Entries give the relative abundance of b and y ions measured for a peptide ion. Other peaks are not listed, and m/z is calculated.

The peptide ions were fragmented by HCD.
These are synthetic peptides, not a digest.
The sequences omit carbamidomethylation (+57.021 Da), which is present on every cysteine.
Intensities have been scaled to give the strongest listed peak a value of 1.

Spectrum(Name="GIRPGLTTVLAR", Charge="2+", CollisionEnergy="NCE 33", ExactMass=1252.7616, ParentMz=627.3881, peaks={
    171.1128: (0.32, "b2"),
    175.1190: (0.33, "y1"),
    246.1561: (0.03, "y2"),
    327.2139: (0.43, "b3"),
    359.2401: (0.02, "y3"),
    398.7374: (0.04, "b8²⁺"),
    448.2716: (0.03, "b9²⁺"),
    458.3085: (0.02, "y4"),
    464.2847: (0.13, "y9²⁺"),
    504.8137: (0.02, "b10²⁺"),
    542.3353: (0.05, "y10²⁺"),
    559.3562: (0.04, "y5"),
    660.4039: (0.08, "y6"),
    695.4199: (0.02, "b7"),
    773.4880: (0.04, "y7"),
    796.4676: (0.09, "b8"),
    830.5094: (0.07, "y8"),
    895.5359: (0.24, "b9"),
    927.5622: (1.00, "y9"),
    1008.6201: (0.10, "b10"),
    1079.6571: (0.21, "b11")
})

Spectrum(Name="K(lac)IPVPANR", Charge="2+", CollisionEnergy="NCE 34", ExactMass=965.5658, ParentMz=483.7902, peaks={
    175.1190: (0.25, "y1"),
    229.1295: (0.04, "y4²⁺"),
    289.1619: (0.01, "y2"),
    314.2074: (0.06, "b2"),
    327.1901: (0.01, "y6²⁺"),
    360.1990: (0.01, "y3"),
    457.2518: (0.27, "y4"),
    556.3202: (0.02, "y5"),
    653.3729: (1.00, "y6"),
    766.4570: (0.02, "y7")
})

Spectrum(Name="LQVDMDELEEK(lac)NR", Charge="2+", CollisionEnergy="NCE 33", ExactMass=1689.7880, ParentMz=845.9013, peaks={
    175.1190: (0.24, "y1"),
    242.1499: (1.00, "b2"),
    289.1619: (0.13, "y2"),
    341.2183: (0.45, "b3"),
    456.2453: (0.09, "b4"),
    489.2780: (0.17, "y3"),
    618.3206: (0.18, "y4"),
    747.3632: (0.47, "y5"),
    860.4472: (0.29, "y6"),
    989.4898: (0.41, "y7"),
    1104.5167: (0.48, "y8"),
    1235.5573: (0.50, "y9"),
    1350.5842: (0.81, "y10"),
    1449.6526: (0.95, "y11")
})

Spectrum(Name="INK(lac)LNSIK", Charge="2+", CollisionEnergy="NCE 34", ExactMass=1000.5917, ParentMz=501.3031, peaks={
    147.1128: (0.34, "y1"),
    228.1343: (0.16, "b2"),
    260.1969: (0.09, "y2"),
    347.2289: (0.18, "y3"),
    387.7396: (0.05, "y6²⁺"),
    428.2504: (0.34, "b3"),
    444.7611: (0.08, "y7²⁺"),
    461.2718: (0.34, "y4"),
    574.3559: (0.49, "y5"),
    742.4094: (0.04, "b6"),
    774.4720: (0.58, "y6"),
    888.5149: (1.00, "y7")
})

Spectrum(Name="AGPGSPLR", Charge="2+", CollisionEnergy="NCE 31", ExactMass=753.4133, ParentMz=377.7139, peaks={
    129.0659: (0.08, "b2"),
    175.1190: (0.11, "y1"),
    226.1186: (0.01, "b3"),
    236.6475: (0.01, "y4²⁺"),
    265.1583: (0.01, "y5²⁺"),
    283.1401: (0.02, "b4"),
    288.2030: (0.01, "y2"),
    313.6847: (1.00, "y6²⁺"),
    342.1954: (0.10, "y7²⁺"),
    370.1721: (0.01, "b5"),
    385.2558: (0.22, "y3"),
    472.2878: (0.14, "y4"),
    529.3093: (0.45, "y5"),
    626.3621: (0.13, "y6"),
    683.3835: (0.02, "y7")
})